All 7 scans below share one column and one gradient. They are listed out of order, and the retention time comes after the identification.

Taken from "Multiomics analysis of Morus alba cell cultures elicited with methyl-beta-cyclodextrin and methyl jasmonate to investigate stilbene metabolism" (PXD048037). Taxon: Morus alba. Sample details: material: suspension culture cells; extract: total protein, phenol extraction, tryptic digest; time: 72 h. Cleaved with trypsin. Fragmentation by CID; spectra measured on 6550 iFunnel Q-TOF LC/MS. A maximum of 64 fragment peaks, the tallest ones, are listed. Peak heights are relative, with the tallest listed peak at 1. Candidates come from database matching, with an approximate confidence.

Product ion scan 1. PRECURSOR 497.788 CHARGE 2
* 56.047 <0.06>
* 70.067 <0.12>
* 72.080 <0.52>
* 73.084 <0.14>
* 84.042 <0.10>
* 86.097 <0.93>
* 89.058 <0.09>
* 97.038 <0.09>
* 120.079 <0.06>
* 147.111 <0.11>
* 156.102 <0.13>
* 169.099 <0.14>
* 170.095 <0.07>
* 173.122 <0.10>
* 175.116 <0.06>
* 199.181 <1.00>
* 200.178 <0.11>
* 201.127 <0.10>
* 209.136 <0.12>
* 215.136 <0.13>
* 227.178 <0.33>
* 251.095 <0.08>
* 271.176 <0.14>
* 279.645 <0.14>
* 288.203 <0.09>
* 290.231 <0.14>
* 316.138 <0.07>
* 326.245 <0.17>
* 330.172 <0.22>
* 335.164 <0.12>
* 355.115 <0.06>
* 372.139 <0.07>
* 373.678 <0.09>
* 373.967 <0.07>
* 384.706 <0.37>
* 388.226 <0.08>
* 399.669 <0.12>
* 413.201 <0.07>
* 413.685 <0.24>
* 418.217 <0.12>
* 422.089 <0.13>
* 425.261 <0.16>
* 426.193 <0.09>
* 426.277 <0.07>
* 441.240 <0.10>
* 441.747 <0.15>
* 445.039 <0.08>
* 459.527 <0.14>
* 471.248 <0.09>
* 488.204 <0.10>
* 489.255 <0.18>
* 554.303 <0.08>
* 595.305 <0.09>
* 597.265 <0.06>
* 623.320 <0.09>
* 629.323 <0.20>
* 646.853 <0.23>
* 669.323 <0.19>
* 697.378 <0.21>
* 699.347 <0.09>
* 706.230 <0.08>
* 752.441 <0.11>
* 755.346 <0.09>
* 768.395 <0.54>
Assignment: LIVDEHLR (high, 99%)
Peak assignments:
72.08,V immonium
86.10,L/I immonium
175.12,y1+
199.18,a2+
227.18,b2+
271.18,y2-NH3+
288.20,y2+
326.25,b3+
335.16,y5++
384.71,y6++
425.26,y3+
441.24,y7++
554.30,y4+
669.32,y5+
768.40,y6+
Eluted at 34.7 min

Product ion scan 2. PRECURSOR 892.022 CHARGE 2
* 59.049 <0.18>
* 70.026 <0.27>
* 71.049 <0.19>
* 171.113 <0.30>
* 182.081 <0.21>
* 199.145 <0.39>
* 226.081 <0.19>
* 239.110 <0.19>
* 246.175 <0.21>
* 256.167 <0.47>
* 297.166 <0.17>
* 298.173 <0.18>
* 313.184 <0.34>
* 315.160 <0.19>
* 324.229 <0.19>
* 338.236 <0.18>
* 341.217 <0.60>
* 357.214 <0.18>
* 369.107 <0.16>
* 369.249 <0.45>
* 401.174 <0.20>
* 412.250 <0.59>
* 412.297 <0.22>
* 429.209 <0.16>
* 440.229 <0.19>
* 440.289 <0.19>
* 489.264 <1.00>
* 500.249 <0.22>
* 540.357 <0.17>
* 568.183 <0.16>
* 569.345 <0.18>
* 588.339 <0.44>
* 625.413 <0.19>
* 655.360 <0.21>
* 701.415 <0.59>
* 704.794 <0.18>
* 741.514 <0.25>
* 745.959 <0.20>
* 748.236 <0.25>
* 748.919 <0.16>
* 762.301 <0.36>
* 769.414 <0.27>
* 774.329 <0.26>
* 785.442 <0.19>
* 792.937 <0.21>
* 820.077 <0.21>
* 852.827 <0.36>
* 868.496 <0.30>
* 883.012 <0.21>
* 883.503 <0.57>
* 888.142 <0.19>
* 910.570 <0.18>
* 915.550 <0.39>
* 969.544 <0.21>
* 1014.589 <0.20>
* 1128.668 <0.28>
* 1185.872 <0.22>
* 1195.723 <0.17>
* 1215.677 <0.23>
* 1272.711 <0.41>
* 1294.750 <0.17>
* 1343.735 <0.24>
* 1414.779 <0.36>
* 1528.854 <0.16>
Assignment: VVGLAAGSNVTLLVDQVK (high, 99%)
Peak assignments:
171.11,int GL
199.15,b2+
256.17,b3+
313.18,int GLAA
341.22,int VGLA
357.21,y3-NH3+
369.25,b4+
440.29,b5+
489.26,y4+
588.34,y5+
701.42,y6+
769.41,b9+
792.94,y16++
868.50,b10+
883.01,precursor-H2O++
883.50,precursor-NH3++
915.55,y8+
969.54,b11+
1128.67,y10+
1195.72,b13+
1215.68,y11+
1272.71,y12+
1294.75,b14+
1343.74,y13+
1414.78,y14+
Eluted at 77.5 min

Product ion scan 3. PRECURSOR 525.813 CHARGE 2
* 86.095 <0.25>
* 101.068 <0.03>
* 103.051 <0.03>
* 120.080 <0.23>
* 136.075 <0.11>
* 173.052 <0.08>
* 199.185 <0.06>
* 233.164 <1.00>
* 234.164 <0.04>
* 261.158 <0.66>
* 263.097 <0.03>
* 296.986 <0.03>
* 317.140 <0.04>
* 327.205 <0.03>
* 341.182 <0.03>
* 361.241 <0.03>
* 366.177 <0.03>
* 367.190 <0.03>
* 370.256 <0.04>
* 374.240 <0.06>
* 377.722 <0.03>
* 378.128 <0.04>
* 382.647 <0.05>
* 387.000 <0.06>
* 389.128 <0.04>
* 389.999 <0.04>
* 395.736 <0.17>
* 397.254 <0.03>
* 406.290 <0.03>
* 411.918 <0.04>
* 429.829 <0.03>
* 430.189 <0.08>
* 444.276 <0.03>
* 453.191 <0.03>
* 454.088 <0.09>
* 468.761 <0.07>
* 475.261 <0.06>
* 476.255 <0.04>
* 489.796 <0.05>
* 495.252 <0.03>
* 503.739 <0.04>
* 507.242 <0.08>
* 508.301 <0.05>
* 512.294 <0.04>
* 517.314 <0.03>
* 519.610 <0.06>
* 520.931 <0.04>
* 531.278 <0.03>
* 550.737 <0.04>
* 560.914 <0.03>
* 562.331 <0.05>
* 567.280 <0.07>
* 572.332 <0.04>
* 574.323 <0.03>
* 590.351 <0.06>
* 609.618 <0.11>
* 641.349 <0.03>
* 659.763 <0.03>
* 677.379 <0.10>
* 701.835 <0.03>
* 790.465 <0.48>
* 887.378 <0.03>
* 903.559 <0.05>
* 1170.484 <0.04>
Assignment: FILSTQITK (high, 99%)
Peak assignments:
86.10,L/I immonium
120.08,F immonium
233.16,a2+
261.16,b2+
361.24,y3+
374.24,b3+
395.74,y7++
562.33,b5+
572.33,y5-H2O+
590.35,y5+
677.38,y6+
790.47,y7+
903.56,y8+
Eluted at 53.5 min

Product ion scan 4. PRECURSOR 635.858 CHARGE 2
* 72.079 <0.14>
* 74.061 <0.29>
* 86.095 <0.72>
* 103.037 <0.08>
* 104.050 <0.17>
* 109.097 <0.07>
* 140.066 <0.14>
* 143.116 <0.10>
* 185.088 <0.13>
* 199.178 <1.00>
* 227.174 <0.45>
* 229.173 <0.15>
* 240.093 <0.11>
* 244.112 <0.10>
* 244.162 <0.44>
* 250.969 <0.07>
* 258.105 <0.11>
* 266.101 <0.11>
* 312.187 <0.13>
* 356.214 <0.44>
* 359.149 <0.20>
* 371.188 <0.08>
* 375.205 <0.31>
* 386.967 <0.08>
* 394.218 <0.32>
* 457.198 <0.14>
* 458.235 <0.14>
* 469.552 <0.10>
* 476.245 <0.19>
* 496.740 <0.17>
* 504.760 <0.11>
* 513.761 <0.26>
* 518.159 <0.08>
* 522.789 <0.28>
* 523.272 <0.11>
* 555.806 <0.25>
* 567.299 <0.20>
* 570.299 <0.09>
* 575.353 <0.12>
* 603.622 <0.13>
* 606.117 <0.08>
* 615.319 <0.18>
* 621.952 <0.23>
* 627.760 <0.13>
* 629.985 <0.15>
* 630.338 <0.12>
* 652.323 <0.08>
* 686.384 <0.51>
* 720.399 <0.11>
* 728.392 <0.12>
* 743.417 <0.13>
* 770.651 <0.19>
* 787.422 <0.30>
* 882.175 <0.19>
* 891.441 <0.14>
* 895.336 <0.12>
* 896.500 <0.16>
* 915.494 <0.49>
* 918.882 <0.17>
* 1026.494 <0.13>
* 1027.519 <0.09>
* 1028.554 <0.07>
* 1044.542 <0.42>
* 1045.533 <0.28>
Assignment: ILEQTPLTMPK (high, 99%)
Peak assignments:
86.10,L/I immonium
104.05,M immonium
199.18,a2+
227.17,b2+
240.09,int EQ-H2O
244.16,y2+
258.11,int EQ
312.19,int TPL
356.21,b3+
371.19,int LEQ
375.21,y3+
394.22,y7++
458.24,y4-H2O+
476.25,y4+
513.76,y9-H2O++
567.30,b5-H2O+
570.30,y10-H2O++
686.38,y6+
787.42,y7+
896.50,b8+
915.49,y8+
1027.52,y9-NH3+
1044.54,y9+
Eluted at 53.4 min

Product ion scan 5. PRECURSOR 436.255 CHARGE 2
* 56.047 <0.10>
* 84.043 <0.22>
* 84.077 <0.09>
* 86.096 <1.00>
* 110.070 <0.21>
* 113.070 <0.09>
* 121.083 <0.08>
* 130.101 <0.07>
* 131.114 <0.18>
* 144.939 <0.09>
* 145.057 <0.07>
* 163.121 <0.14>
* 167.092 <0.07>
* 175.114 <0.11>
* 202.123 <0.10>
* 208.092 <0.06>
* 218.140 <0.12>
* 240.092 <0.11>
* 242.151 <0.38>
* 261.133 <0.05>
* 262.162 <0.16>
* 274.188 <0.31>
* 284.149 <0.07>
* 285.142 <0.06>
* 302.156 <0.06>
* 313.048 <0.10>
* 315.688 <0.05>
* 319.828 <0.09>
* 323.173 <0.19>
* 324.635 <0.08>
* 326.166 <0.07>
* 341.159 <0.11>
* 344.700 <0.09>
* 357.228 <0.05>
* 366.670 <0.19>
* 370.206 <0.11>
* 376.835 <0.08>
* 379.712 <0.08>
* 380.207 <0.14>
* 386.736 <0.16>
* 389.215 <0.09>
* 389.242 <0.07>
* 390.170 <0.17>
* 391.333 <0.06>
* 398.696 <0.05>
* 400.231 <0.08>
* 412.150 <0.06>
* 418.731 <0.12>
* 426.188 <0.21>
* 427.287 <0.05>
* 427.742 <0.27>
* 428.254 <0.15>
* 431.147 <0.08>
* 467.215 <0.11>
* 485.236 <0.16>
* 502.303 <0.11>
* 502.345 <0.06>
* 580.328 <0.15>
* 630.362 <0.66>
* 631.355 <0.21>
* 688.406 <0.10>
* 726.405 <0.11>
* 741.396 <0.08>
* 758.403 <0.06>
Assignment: LQQLDVR (high, 98%)
Peak assignments:
86.10,L/I immonium
242.15,b2+
274.19,y2+
315.69,y5++
370.21,b3+
379.71,y6++
389.22,y3+
427.74,precursor-NH3++
485.24,int QQLD
502.30,y4+
630.36,y5+
741.40,y6-NH3+
758.40,y6+
Eluted at 26.7 min

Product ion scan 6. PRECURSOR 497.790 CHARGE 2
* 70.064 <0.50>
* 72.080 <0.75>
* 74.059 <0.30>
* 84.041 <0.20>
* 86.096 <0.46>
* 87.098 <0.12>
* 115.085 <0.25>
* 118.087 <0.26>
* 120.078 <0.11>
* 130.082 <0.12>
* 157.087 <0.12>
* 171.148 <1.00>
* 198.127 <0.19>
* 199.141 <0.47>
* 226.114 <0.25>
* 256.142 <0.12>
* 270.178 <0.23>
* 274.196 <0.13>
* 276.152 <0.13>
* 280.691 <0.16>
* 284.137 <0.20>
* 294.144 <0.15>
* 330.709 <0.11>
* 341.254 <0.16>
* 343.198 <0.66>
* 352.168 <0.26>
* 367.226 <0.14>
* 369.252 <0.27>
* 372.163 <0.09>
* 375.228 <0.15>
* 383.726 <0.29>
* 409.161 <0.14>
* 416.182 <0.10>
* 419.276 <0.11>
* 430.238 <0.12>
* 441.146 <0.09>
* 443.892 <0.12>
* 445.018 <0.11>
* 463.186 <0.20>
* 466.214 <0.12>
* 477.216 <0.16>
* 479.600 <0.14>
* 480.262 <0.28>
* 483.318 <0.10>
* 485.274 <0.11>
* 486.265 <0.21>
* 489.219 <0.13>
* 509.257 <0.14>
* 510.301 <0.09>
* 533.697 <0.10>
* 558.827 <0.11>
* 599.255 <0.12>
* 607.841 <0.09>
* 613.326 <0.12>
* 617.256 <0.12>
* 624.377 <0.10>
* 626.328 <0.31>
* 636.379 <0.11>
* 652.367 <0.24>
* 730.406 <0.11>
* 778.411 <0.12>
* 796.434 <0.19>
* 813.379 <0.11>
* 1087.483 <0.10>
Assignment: VVAVPWPQV (fairly high, 95%)
Peak assignments:
70.06,P immonium
72.08,V immonium
118.09,y1+
171.15,a2+
199.14,b2+
270.18,b3+
341.25,a4+
343.20,y3+
369.25,b4+
480.26,int VPWP
626.33,y5+
796.43,y7+
Eluted at 78.1 min

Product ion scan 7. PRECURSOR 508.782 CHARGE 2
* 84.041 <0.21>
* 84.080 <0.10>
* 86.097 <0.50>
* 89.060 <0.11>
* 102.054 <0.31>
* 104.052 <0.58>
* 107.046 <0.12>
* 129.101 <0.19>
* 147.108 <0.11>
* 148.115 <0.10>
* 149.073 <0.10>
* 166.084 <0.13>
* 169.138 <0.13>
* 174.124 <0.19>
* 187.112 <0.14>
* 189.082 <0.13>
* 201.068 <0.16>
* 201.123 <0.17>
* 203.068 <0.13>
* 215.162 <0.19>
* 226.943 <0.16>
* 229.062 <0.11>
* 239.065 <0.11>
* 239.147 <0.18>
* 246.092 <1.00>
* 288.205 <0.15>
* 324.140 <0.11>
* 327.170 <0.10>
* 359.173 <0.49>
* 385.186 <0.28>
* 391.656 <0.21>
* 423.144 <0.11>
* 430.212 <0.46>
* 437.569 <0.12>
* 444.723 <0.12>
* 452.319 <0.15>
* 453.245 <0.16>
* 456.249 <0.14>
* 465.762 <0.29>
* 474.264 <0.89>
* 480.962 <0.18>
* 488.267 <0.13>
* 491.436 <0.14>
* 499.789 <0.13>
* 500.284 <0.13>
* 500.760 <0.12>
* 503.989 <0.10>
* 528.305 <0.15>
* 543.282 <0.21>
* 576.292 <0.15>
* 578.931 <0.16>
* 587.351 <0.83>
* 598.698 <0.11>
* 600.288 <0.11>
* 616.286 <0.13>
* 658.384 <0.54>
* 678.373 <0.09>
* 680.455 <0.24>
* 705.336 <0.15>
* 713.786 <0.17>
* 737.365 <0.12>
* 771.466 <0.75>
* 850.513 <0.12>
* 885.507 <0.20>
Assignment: MNLAIGEIR (high, 99%)
Peak assignments:
86.10,L/I immonium
102.05,E immonium
104.05,M immonium
229.06,b2-NH3+
246.09,b2+
288.21,y2+
359.17,b3+
430.21,b4+
456.25,y4-H2O+
474.26,y4+
543.28,b5+
587.35,y5+
658.38,y6+
771.47,y7+
885.51,y8+
Eluted at 55.7 min